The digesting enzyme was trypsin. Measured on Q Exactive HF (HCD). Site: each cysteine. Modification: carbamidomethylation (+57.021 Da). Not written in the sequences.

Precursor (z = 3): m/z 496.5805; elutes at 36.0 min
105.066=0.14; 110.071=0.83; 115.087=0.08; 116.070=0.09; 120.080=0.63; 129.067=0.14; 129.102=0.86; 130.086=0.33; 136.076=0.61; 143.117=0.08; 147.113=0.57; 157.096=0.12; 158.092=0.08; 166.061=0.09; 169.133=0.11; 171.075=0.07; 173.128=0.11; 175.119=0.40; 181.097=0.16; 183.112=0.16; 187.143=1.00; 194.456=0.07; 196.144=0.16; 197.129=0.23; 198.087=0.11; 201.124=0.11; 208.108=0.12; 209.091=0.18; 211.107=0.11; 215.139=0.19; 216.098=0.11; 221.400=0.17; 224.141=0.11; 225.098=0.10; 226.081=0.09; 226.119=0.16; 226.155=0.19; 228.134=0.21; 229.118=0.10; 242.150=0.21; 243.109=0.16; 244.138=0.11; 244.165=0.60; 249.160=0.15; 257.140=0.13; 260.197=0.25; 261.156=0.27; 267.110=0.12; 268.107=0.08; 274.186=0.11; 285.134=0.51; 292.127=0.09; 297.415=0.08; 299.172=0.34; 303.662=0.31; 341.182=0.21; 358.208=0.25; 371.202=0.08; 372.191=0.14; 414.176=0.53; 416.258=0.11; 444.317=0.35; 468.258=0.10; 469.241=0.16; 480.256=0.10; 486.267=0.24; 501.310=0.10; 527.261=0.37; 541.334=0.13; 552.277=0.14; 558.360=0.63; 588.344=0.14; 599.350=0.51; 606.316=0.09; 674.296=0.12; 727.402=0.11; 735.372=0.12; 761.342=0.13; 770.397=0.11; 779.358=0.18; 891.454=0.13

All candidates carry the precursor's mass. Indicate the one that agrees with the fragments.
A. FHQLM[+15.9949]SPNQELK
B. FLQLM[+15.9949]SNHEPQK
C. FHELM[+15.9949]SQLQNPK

C, namely FHELM[+15.9949]SQLQNPK.

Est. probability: 99%
Fragment ions: 147.113 y1, 244.165 y2, 358.208 y3, 486.267 y4, 599.350 y5, 727.402 y6, 285.134 b2, 414.176 b3, 527.261 b4, 674.296 b5, 129.102 y1-H2O, 130.086 y1-NH3, 226.155 y2-H2O, 341.182 y3-NH3, 468.258 y4-H2O, 469.241 y4-NH3, 257.140 a2, 110.071 immonium H, 120.080 immonium F